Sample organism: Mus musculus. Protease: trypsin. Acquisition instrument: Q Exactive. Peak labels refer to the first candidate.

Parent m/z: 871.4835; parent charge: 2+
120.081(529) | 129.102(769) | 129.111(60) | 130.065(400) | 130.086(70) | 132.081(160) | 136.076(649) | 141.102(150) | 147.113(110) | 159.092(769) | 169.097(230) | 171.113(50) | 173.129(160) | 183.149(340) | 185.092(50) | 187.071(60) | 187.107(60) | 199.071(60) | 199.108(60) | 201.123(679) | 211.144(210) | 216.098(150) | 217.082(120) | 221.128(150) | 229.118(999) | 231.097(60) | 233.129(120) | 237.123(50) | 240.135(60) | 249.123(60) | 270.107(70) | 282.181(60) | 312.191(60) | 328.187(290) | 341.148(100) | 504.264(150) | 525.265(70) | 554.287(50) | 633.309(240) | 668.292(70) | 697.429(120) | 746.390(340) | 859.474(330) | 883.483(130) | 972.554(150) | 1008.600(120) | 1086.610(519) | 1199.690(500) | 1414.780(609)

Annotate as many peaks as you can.
- b2, 229.118
- y1-18, 129.102
- a2, 201.123
- y12, 1414.780
- y9, 1086.610
- y10, 1199.690
- y6, 746.390
- y7, 859.474
- b3, 328.187
- y5, 633.309
- int VS-18, 169.097
- int SQ, 216.098
- y4, 504.264
- y8, 972.554
- b8, 883.483
- y1, 147.113
- y1-17, 130.086
- b5-18, 525.265
- int VS, 187.107

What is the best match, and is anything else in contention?
DLVSQLNLLLEDELK (confidence 0.99)

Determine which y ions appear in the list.
y1, y4, y5, y6, y7, y8, y9, y10 and y12.